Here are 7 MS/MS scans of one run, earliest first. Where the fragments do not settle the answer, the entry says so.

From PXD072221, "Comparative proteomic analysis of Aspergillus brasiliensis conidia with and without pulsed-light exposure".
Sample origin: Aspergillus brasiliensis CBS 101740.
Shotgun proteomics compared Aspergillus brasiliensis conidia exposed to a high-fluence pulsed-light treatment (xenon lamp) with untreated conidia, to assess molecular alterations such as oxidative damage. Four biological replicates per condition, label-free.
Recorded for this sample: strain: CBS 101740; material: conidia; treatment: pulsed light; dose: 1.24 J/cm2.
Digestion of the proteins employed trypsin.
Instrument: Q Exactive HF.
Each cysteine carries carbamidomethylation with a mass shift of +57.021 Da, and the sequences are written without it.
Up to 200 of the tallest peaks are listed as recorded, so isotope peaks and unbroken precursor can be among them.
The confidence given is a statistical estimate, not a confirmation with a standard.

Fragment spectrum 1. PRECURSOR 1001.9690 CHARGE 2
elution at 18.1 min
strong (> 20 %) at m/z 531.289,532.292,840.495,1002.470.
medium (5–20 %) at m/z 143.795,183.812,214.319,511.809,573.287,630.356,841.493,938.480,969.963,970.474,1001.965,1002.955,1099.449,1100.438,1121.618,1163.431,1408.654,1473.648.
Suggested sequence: STMTEM[Oxidation]GQSGHPLVPGTTR, probability 0.35 / STM[Oxidation]TEMGQSGHPLVPGTTR, probability 0.25 / anything else, probability 0.40
Peak identities for the leading candidate: y(5) = 531.289 | y(6) = 630.356 | y(8) = 840.495 | b(11)-64 = 1099.449 | b(14)-64 = 1408.654 | parent^2 = 1001.965 | y(5) M+1 = 532.292 | y(8) M+1 = 841.493

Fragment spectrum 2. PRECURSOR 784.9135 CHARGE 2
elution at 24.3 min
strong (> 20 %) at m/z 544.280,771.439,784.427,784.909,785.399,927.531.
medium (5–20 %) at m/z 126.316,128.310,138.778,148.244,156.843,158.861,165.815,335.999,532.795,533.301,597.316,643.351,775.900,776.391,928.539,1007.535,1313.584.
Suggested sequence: FLDEHGVKVPQGSR, probability 0.90
Modified residues: none
Molecular formula: C69H109N21O21
Explained intensity: 62%
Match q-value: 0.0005
Peak identities: y(5) = 544.280 | y(6) = 643.351 | y(7) = 771.439 | y(9) = 927.531 | y(10)^2 = 532.795 | y(11)^2 = 597.316 | b(9)-18 = 1007.535 | parent-18^2 = 775.900 | parent-17^2 = 776.391 | parent^2 = 784.909 | y(10)^2 M+1 = 533.301 | y(9) M+1 = 928.539

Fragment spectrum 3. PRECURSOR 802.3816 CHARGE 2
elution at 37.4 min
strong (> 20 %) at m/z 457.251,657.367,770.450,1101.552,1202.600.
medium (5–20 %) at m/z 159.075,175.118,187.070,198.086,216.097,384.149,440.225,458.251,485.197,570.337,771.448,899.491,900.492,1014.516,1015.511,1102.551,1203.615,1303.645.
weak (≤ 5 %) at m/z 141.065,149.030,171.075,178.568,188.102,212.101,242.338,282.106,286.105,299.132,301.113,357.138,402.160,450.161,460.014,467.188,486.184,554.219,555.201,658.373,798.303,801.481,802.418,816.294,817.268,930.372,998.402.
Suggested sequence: GENTTSDEISIPNAR, probability 0.99
Modified residues: none
Molecular formula: C64H106N20O28
Explained intensity: 87%
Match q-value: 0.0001
Peak identities: y(1) = 175.118 | y(4) = 457.251 | y(5) = 570.337 | y(6) = 657.367 | y(7) = 770.450 | y(8) = 899.491 | y(9) = 1014.516 | y(10) = 1101.552 | y(11) = 1202.600 | y(12) = 1303.645 | b(2) = 187.070 | b(3) = 301.113 | b(4) = 402.160 | y(4)-17 = 440.225 | b(4)-18 = 384.149 | b(5)-18 = 485.197 | b(5)-17 = 486.184 | b(8)-18 = 816.294 | b(9)-17 = 930.372 | a(2) = 159.075 | internal NT-28 = 188.102 | internal NT-18 = 198.086 | internal PN = 212.101 | internal NT = 216.097 | y(4) M+1 = 458.251 | y(6) M+1 = 658.373 | y(7) M+1 = 771.448 | y(8) M+1 = 900.492 | y(9) M+1 = 1015.511 | y(10) M+1 = 1102.551

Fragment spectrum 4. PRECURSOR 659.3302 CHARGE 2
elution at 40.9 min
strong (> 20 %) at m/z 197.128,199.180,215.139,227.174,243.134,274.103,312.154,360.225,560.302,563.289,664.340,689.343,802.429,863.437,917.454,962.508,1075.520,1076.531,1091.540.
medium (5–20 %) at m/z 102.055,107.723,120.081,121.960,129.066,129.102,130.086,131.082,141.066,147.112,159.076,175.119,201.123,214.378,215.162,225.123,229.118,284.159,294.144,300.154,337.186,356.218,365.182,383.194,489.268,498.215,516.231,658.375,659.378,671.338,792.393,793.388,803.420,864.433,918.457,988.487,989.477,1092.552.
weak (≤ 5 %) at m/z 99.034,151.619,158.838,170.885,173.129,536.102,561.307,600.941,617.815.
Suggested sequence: ELSADLEAEGGVK, probability 0.99
Modified residues: none
Molecular formula: C55H92N14O23
Explained intensity: 59%
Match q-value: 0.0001
Peak identities: y(1) = 147.112 | y(4) = 360.225 | y(5) = 489.268 | y(6) = 560.302 | y(7) = 689.343 | y(8) = 802.429 | y(9) = 917.454 | y(10) = 988.487 | y(11) = 1075.520 | b(2) = 243.134 | b(5) = 516.231 | y(1)-18 = 129.102 | y(1)-17 = 130.086 | y(7)-18 = 671.338 | b(2)-18 = 225.123 | b(3)-18 = 312.154 | b(4)-18 = 383.194 | b(5)-18 = 498.215 | a(1) = 102.055 | a(2) = 215.139 | internal SA-28 = 131.082 | internal SA-18 = 141.066 | internal SA = 159.076 | internal LS-28 = 173.129 | internal LS = 201.123 | internal DL = 229.118 | internal SAD = 274.103 | internal ADL = 300.154 | y(6) M+1 = 561.307 | y(9) M+1 = 918.457 | y(11) M+1 = 1076.531
Likely also present: LLEVAQTPYQR, charge 2, m/z 659.36; its peaks: y(1) = 175.119 | b(2) = 227.174 | b(3) = 356.218 | y(4) = 563.289 | y(5) = 664.340 | y(6) = 792.393 | y(7) = 863.437 | y(8) = 962.508 | y(9) = 1091.540

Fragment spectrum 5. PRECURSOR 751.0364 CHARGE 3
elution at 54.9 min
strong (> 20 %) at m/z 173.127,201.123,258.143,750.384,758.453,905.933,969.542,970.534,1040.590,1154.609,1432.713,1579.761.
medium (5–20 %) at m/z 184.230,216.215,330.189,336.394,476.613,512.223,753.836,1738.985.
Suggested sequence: SLGADEVFDYNAPNAAAEIRK, probability 0.90
Modified residues: none
Molecular formula: C98H151N27O34
Explained intensity: 61%
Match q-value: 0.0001
Peak identities: y(7) = 758.453 | y(9) = 969.542 | y(10) = 1040.590 | y(11) = 1154.609 | y(13) = 1432.713 | y(14) = 1579.761 | b(2) = 201.123 | b(3) = 258.143 | a(2) = 173.127

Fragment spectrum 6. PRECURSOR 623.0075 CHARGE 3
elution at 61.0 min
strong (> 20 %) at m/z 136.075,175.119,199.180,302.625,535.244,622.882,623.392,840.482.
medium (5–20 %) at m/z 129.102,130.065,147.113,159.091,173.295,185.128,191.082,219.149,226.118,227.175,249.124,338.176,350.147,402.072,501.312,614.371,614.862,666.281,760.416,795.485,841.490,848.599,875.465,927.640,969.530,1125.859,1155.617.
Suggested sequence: LLANGDKWEPEIAAAIR, probability 0.90
Modified residues: none
Molecular formula: C84H135N23O25
Explained intensity: 27%
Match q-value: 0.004
Peak identities: y(1) = 175.119 | y(5) = 501.312 | y(8) = 840.482 | y(9) = 969.530 | y(10) = 1155.617 | b(2) = 227.175 | a(2) = 199.180 | Imm-W = 159.091 | y(8) M+1 = 841.490

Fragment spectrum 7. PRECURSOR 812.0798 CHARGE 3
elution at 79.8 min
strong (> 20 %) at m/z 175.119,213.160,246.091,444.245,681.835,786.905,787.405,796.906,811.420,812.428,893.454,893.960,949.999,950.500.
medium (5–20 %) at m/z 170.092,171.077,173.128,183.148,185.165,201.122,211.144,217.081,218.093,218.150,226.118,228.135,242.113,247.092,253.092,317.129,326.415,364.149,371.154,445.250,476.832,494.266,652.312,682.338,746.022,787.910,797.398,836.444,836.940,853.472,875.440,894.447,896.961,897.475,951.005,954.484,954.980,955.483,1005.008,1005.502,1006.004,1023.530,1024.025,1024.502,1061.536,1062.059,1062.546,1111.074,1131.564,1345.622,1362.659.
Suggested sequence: ATSEFLNVPLPYDDIEALRDR, probability 0.90
Modified residues: none
Molecular formula: C108H168N28O36
Explained intensity: 52%
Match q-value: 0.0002
Peak identities: y(1) = 175.119 | y(8)^2 = 494.266 | y(11) = 1362.659 | y(11)^2 = 681.835 | y(13)^2 = 786.905 | y(14)^2 = 836.444 | y(15)^2 = 893.454 | y(16)^2 = 949.999 | y(17)^2 = 1023.530 | y(19)^2 = 1131.564 | y(11)-17 = 1345.622 | b(3)-18 = 242.113 | b(4)-18 = 371.154 | internal PL-28 = 183.148 | internal PL = 211.144 | internal SE = 217.081 | internal LN = 228.135 | internal SEF = 364.149 | y(11)^2 M+1 = 682.338 | y(13)^2 M+1 = 787.405 | y(13)^2 M+2 = 787.910 | y(14)^2 M+1 = 836.940 | y(15)^2 M+1 = 893.960 | y(16)^2 M+1 = 950.500 | y(16)^2 M+2 = 951.005 | y(17)^2 M+1 = 1024.025